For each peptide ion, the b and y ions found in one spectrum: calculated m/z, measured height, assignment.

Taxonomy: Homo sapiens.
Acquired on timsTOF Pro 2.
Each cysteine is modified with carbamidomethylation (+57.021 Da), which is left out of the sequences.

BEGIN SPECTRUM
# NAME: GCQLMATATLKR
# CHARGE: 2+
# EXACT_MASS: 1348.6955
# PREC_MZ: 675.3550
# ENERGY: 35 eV
Ion m/z	Relative intensity	assignment
303.2139	22.1	y2
346.1180	84.4	b3
416.2980	38.5	y3
459.2020	19.7	b4
517.3456	27.1	y4
588.3828	41.0	y5
590.2425	17.2	b5
661.2796	45.9	b6
689.4305	57.4	y6
760.4676	40.2	y7
891.5081	100.0	y8
1004.5921	32.8	y9
1132.6506	8.2	y10
1175.5912	37.7	b11
END SPECTRUM

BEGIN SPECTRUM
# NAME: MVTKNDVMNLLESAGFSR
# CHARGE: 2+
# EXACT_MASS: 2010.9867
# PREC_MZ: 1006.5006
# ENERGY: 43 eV
Ion m/z	Relative intensity	assignment
332.1638	67.9	b3
460.2588	46.4	b4
466.2408	42.8	y4
537.2780	17.9	y5
574.3018	48.2	b5
624.3100	100.0	y6
753.3526	78.6	y7
788.3971	75.0	b7
866.4366	19.6	y8
919.4376	41.1	b8
1093.5636	41.1	y10
1146.5646	83.9	b10
1224.6041	19.6	y11
1259.6487	17.9	b11
1323.6726	83.9	y12
1388.6913	17.9	b12
1438.6995	76.8	y13
1546.7604	23.2	b14
1552.7424	17.9	y14
END SPECTRUM

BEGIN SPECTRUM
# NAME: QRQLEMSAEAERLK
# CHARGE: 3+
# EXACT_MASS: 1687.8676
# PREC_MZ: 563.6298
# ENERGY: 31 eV
Ion m/z	Relative intensity	assignment
308.6925	70.0	y5 2+
452.2484	61.4	y8 2+
526.3096	34.3	b4
616.3777	78.6	y5
655.3522	100.0	b5
745.4203	32.9	y6
786.3927	35.7	b6
816.4574	78.6	y7
873.4247	17.1	b7
903.4894	55.7	y8
1034.5299	15.7	y9
END SPECTRUM